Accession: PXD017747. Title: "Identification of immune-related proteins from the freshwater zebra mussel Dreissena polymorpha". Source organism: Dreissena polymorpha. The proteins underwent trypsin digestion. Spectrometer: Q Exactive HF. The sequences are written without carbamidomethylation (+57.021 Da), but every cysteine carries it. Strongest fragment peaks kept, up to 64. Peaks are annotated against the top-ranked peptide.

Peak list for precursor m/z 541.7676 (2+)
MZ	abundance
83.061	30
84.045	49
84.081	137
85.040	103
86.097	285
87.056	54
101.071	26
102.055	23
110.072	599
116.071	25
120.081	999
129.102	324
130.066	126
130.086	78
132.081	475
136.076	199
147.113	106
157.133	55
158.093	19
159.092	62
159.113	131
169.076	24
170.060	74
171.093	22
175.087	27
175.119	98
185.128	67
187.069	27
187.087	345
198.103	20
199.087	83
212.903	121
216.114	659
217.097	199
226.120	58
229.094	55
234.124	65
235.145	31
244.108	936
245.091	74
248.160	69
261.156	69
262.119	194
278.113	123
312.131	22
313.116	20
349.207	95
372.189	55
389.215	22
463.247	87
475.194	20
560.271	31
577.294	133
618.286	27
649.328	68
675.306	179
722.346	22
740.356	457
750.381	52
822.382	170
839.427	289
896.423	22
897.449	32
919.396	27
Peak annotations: 84.081 imm K-NH3, 87.056 imm N, 129.102 y1-H2O+, 130.086 y1-NH3+, 136.076 imm Y, 147.113 y1+, 159.092 imm W, 216.114 a2+, 244.108 b2+, 248.160 y2+, 349.207 y3+, 463.247 y4+, 560.271 y5-NH3+, 577.294 y5+, 722.346 y6-H2O+, 740.356 y6+, 839.427 y7+, 919.396 b8-NH3+
Match: GWVYNNTTK 0.99
Modified residues: none | Calculated monoisotopic mass: 1081.5193 Da | Error: +1.3 ppm | Backbone bonds with an ion: 7 of 8 | Taxon: Dreissena polymorpha